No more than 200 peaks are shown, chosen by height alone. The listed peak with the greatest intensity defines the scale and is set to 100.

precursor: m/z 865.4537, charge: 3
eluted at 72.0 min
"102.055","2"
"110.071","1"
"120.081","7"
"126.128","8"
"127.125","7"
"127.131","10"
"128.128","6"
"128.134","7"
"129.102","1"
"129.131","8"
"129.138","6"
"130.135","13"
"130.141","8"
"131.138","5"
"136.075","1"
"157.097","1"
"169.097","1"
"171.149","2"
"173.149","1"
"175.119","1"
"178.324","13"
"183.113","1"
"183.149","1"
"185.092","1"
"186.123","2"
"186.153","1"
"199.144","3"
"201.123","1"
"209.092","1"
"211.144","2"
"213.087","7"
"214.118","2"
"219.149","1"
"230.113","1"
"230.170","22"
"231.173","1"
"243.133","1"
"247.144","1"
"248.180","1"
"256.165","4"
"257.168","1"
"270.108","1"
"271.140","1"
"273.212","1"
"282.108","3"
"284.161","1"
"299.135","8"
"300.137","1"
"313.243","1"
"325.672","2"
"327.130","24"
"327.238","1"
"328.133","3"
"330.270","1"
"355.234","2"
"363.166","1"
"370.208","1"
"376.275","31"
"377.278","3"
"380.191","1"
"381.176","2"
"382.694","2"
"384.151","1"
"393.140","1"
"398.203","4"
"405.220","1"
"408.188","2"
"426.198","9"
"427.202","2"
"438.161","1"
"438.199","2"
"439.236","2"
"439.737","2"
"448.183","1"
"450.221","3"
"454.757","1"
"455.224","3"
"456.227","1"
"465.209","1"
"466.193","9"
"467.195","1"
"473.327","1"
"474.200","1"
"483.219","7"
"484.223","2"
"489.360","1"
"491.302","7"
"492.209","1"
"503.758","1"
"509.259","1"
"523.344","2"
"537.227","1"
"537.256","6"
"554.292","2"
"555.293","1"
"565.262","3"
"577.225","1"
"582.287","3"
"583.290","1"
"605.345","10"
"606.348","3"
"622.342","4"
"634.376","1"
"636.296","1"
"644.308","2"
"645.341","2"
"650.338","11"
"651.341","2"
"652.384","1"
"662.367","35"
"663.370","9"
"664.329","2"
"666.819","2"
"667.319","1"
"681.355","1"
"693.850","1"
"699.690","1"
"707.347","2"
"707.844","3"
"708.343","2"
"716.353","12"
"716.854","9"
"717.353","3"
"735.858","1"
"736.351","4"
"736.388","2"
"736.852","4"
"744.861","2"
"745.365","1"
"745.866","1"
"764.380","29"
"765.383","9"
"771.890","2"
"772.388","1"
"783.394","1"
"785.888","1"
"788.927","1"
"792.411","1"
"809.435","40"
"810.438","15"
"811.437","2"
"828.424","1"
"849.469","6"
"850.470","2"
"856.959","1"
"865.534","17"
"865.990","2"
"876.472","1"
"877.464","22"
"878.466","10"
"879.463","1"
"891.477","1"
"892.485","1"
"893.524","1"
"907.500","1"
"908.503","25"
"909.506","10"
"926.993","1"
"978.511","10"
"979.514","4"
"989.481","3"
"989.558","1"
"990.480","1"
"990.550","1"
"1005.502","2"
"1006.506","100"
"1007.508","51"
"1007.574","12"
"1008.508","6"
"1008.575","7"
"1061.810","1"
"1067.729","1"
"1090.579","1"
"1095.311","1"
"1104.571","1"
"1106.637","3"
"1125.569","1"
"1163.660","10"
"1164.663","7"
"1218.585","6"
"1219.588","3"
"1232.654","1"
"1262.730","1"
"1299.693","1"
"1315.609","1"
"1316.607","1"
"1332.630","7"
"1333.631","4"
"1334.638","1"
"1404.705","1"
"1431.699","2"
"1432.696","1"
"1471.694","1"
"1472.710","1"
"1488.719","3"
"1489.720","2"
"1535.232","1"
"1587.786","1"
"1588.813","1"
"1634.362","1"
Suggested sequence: [+229.1629]-GM[+31.9898]SLNLEPDNVGVVVFGNDK[+229.1629], probability 0.90
Chemical formula: C107[13C]8H186N26[15N]2O37S | Precursor mass error: -2.7 ppm | Intensity explained: 79% | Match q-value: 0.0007 | Stretches of unproven order: G1-M2, P8-D9
Fragment assignments:
102.055 → imm. E
120.081 → imm. F
126.128 → tag reporter
127.125 → tag reporter
127.131 → tag reporter
128.128 → tag reporter
128.134 → tag reporter
129.102 → VG-CO internal
129.131 → tag reporter
129.138 → tag reporter
130.135 → tag reporter
130.141 → tag reporter
131.138 → tag reporter
157.097 → VG internal
171.149 → VV-CO internal
183.113 → SL-H2O internal
185.092 → PD-CO internal
186.123 → NV-CO internal
199.144 → VV internal
201.123 → SL internal
213.087 → PD internal
214.118 → NV internal
219.149 → VF-CO internal
230.170 → intact tag
231.173 → intact tag 13C
243.133 → LE internal
247.144 → VF internal
256.165 → VGV internal
257.168 → VGV internal 13C
271.140 → NVG internal
327.130 → PDN internal
328.133 → PDN internal 13C
355.234 → VGVV internal
370.208 → NVGV internal
376.275 → y1
377.278 → y1 13C
405.220 → y5 2+
426.198 → PDNV internal
427.202 → PDNV internal 13C
450.221 → b2
454.757 → y6 2+
483.219 → PDNVG internal
484.223 → PDNVG internal 13C
491.302 → y2
509.259 → a3
537.256 → b3
582.287 → PDNVGV internal
583.290 → PDNVGV internal 13C
605.345 → y3
606.348 → y3 13C
622.342 → a4
645.341 → y4-NH3
650.338 → b4
651.341 → b4 13C
662.367 → y4
663.370 → y4 13C
736.388 → a5
764.380 → b5
765.383 → b5 13C
792.411 → y5-NH3
809.435 → y5
810.438 → y5 13C
811.437 → y5 13C2
849.469 → a6
850.470 → a6 13C
877.464 → b6
878.466 → b6 13C
879.463 → b6 13C2
891.477 → y6-NH3
892.485 → y6-NH3 13C
908.503 → y6
909.506 → y6 13C
978.511 → a7
979.514 → a7 13C
989.481 → b7-NH3
989.558 → y7-H2O
990.480 → b7-NH3 13C
990.550 → y7-NH3
1006.506 → b7
1007.508 → b7 13C
1007.574 → y7
1008.508 → b7 13C2
1008.575 → y7 13C
1106.637 → y8
1163.660 → y9
1164.663 → y9 13C
1218.585 → b9
1219.588 → b9 13C
1262.730 → y10
1315.609 → b10-NH3
1316.607 → b10-NH3 13C
1332.630 → b10
1333.631 → b10 13C
1334.638 → b10 13C2
1431.699 → b11
1432.696 → b11 13C
1471.694 → b12-NH3
1472.710 → b12-NH3 13C
1488.719 → b12
1489.720 → b12 13C
1587.786 → b13

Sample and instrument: Sampled organism(s): Mus musculus. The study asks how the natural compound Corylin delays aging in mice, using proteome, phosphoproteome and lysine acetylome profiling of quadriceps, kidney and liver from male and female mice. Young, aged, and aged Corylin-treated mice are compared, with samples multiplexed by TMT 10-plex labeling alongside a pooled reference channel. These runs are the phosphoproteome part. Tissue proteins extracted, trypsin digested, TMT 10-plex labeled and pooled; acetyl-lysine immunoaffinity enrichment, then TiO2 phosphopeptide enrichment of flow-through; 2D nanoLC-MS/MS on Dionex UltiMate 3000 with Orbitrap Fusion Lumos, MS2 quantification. Sample details: strain: C57BL/6J; material: quadriceps muscle; extract: TiO2 phosphopeptide enrichment (acetyl-lysine flow-through); sex: female; mixed groups: young, aged, aged + Corylin, pooled reference. Digestion of the proteins employed trypsin. Spectra from Orbitrap Fusion Lumos.